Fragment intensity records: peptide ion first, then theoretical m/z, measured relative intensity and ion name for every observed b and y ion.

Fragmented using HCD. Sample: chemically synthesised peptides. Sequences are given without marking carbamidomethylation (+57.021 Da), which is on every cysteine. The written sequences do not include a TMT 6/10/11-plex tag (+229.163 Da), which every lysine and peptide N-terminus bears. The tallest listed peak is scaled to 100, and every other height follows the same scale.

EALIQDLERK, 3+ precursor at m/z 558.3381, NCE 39
266.692 17 y2^2
331.213 9 y3^2
359.213 15 b1
376.276 21 y1
387.755 100 y4^2
430.250 22 b2
445.269 4 y5^2
509.298 3 y6^2
532.377 2 y2
543.334 55 b3
565.840 5 y7^2
622.382 8 y8^2
649.369 5 b9^2
656.418 27 b4
657.901 25 y9^2
784.477 6 b5
889.530 2 y5
899.504 28 b6
1012.588 2 b7
1017.589 3 y6
1130.673 2 y7
1141.630 2 b8

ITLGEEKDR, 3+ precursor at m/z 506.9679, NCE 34
175.119 100 y1
324.206 33 y3^2
343.254 17 b1
388.727 33 y4^2
444.302 17 b2
588.825 33 y8^2
672.892 100 b8^2

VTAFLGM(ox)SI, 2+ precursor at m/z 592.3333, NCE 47
132.102 13 y1
219.134 12 y2
329.239 32 b1
430.286 44 b2
501.323 100 b3
648.392 87 b4
761.476 15 b5
818.497 19 b6

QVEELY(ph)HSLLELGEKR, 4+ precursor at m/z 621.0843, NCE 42
175.119 22 y1
266.692 32 y2^2
358.229 56 b1
359.724 4 y4^2
416.266 35 y5^2
457.297 49 b2
470.947 10 y10^3
480.787 11 y6^2
532.377 9 y2
537.329 25 y7^2
551.957 8 y11^3
586.340 54 b3
593.871 40 y8^2
604.781 9 b7^2
637.388 99 y9^2
648.297 16 b8^2
661.419 2 y3
704.839 3 b9^2
705.917 30 y10^2
715.382 100 b4
718.441 7 y4
825.903 2 b11^2
827.432 7 y11^2
828.466 48 b5
831.525 8 y5
960.568 6 y6
1071.496 15 b6
1073.652 4 y7
1186.736 3 y8
1273.768 4 y9